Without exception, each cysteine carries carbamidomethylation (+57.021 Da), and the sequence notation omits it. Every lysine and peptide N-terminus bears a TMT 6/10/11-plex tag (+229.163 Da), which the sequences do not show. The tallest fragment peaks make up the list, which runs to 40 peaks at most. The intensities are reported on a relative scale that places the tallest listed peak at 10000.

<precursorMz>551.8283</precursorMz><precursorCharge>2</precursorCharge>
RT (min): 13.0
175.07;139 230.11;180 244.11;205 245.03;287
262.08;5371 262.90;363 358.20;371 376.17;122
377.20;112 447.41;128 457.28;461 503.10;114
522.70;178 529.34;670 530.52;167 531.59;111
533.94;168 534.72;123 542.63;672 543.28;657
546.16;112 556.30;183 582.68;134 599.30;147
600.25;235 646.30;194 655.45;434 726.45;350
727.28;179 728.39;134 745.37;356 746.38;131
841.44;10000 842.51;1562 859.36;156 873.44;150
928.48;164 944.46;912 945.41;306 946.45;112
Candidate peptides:
1. QVVVADSR - 99%
Modified residues: only the fixed ones | Elemental formula: C44[13C]4H84N13[15N]O15 | Calculated mass: 1101.6345 Da | Backbone bonds with an ion: 6 of 7 | Protein: Small ribosomal subunit protein bS16 (rpsP, P0A7T5) | Species: Escherichia coli | Peptide ends: one end was not made by the enzyme | Order not shown by the fragments: none
Fragment annotation:
  175.07 y1
  244.11 y2-18
  245.03 y2-17
  262.08 y2
  358.20 b1
  457.28 b2
  529.34 y5-18
  530.52 y5-18 isotope
  542.63 parent-18(2+)
  655.45 b4
  726.45 b5
  745.37 y7
  746.38 y7 isotope
  841.44 b6
  842.51 b6 isotope
  928.48 b7

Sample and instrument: This one is from Escherichia coli. The sample: strain: DH5-alpha; material: cell lysate digest; medium: LB broth. Digestion of the proteins employed trypsin. Recorded with CID fragmentation (instrument: Orbitrap Fusion). Fragment tolerance: 0.5 m/z.